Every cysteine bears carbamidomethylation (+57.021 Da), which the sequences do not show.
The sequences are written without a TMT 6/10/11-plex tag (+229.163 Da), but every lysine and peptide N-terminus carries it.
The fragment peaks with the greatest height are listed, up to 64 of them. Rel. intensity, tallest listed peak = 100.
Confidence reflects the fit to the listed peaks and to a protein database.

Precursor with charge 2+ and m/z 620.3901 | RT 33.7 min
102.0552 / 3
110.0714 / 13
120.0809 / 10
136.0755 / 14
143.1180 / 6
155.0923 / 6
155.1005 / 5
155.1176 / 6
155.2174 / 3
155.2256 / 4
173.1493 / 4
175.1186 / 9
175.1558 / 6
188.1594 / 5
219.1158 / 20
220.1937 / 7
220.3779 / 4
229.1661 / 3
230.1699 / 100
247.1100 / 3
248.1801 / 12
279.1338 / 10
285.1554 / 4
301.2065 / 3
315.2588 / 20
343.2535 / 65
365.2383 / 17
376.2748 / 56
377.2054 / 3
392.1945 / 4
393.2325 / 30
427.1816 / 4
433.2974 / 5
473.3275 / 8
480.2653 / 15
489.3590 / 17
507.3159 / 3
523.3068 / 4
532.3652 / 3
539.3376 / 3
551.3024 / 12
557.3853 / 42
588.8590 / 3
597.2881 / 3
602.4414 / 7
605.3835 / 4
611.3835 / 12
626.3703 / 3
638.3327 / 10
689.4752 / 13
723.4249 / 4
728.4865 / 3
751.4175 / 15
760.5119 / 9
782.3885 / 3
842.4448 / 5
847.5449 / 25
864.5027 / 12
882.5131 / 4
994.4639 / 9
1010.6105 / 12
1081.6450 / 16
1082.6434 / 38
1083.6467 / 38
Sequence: YSASLLK
Match confidence: confident
Modified residues: only the fixed ones | Chemical formula: C52[13C]8H100N10[15N]2O15 | Theoretical neutral mass: 1238.7640 Da | Precursor mass error: +1.3 ppm | Matched intensity: 46% | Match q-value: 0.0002 | Protein: Formate dehydrogenase-N subunit alpha (fdnG, A0A6P1ZH23) | Precursor neutral mass: 1238.766 Da | Residues the ladder does not order: none
Matched peaks:
102.0552 / 3 = none
110.0714 / 13 = none
120.0809 / 10 = none
136.0755 / 14 = Imm-Y
143.1180 / 6 = none
155.0923 / 6 = none
155.1005 / 5 = none
155.1176 / 6 = none
155.2174 / 3 = none
155.2256 / 4 = none
173.1493 / 4 = none
175.1186 / 9 = none
175.1558 / 6 = none
188.1594 / 5 = none
219.1158 / 20 = none
220.1937 / 7 = none
220.3779 / 4 = none
229.1661 / 3 = none
230.1699 / 100 = cleaved tag
247.1100 / 3 = none
248.1801 / 12 = none
279.1338 / 10 = none
285.1554 / 4 = none
301.2065 / 3 = none
315.2588 / 20 = none
343.2535 / 65 = none
365.2383 / 17 = a1
376.2748 / 56 = y1
377.2054 / 3 = none
392.1945 / 4 = none
393.2325 / 30 = b1
427.1816 / 4 = none
433.2974 / 5 = none
473.3275 / 8 = none
480.2653 / 15 = b2
489.3590 / 17 = y2
507.3159 / 3 = none
523.3068 / 4 = a3
532.3652 / 3 = none
539.3376 / 3 = none
551.3024 / 12 = b3
557.3853 / 42 = none
588.8590 / 3 = none
597.2881 / 3 = none
602.4414 / 7 = y3
605.3835 / 4 = none
611.3835 / 12 = prec-H2O(2+)
626.3703 / 3 = none
638.3327 / 10 = b4
689.4752 / 13 = y4
723.4249 / 4 = a5
728.4865 / 3 = none
751.4175 / 15 = b5
760.5119 / 9 = y5
782.3885 / 3 = none
842.4448 / 5 = none
847.5449 / 25 = y6
864.5027 / 12 = b6
882.5131 / 4 = none
994.4639 / 9 = none
1010.6105 / 12 = none
1081.6450 / 16 = none
1082.6434 / 38 = none
1083.6467 / 38 = none

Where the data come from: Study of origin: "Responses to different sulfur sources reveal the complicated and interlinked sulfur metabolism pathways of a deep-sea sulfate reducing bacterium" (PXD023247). Taxon: Oceanidesulfovibrio marinus. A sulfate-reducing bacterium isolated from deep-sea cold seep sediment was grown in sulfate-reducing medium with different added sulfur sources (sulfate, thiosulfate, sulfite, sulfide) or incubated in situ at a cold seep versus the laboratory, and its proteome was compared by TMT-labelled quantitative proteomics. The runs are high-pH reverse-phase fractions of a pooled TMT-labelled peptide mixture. The sample: run type: fraction series; strain: CS1; material: cells. Cleavage enzyme: trypsin. Spectra were recorded on Q Exactive Plus using HCD fragmentation.